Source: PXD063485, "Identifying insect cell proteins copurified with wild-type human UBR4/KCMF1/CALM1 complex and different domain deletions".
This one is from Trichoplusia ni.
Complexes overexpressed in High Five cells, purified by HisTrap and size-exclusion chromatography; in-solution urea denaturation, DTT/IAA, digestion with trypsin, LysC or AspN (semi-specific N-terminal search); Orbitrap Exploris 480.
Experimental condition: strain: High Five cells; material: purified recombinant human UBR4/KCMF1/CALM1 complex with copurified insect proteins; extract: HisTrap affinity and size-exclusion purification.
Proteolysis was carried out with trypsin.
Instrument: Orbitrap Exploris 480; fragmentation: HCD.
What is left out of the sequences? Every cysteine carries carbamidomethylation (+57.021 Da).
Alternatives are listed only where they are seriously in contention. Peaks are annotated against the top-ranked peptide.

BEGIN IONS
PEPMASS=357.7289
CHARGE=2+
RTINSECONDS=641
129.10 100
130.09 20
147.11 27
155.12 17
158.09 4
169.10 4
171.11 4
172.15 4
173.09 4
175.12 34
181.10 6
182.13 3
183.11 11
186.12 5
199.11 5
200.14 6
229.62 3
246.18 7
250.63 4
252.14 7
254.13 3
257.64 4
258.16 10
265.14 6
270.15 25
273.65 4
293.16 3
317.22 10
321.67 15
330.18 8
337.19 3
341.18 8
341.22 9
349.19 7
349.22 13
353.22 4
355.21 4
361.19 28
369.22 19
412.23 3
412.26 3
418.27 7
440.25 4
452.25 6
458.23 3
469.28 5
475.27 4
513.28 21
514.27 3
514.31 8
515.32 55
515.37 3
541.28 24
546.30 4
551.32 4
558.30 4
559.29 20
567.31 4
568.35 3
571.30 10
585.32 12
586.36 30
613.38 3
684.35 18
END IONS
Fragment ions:
  129.10 y1-18
  130.09 y1-17
  147.11 y1
  172.15 a2
  182.13 b2-18
  183.11 b2-17
  200.14 b2
  246.18 y2
  252.14 internal-APT-18
  258.16 y5(2+)
  270.15 internal-APT
  317.22 y3
  341.18 internal-APTA
  349.22 parent-17(2+)
  369.22 internal-PTAV
  418.27 y4
  452.25 b5-17
  469.28 b5
  515.32 y5
  551.32 b6-17
  568.35 b6
  586.36 y6
Top hit: KAPTAVK (99%)
Monoisotopic mass: 713.4436 Da; Matched intensity: 53%; Bond coverage: 6 of 6; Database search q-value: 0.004; Observed mass: 713.443 Da; Order not shown by the fragments: none